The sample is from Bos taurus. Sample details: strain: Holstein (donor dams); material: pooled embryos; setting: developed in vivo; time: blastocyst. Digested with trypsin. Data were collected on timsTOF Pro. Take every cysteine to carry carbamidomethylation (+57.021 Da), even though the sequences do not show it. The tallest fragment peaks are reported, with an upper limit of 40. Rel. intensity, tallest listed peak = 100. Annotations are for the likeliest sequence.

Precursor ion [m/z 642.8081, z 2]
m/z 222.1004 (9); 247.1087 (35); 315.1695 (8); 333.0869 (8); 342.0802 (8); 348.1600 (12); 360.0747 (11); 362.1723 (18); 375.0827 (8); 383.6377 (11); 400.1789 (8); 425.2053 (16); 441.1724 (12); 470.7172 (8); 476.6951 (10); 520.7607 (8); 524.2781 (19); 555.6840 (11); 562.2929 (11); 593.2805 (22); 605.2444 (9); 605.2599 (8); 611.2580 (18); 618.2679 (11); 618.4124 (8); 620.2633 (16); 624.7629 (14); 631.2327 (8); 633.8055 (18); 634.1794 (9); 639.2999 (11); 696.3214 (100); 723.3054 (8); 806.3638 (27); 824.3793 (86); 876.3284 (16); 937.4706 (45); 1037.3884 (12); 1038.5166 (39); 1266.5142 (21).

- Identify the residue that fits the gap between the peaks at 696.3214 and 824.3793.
  Spacing 128.0579 -> glutamine (Q), residue mass 128.0586.

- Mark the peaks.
  b2 = 247.1087, b3 = 348.1600, int. M(+15.99)TL = 362.1723, int. QGDV = 400.1789, y3 = 425.2053, y4 = 524.2781, y10(2+) = 593.2805, p-H2O(2+) = 633.8055, y5 = 639.2999, y6 = 696.3214, y7-H2O = 806.3638, y7 = 824.3793, y8 = 937.4706, y9 = 1038.5166

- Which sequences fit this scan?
  1. VM(+15.99)TLQGDVSYR - high, 99%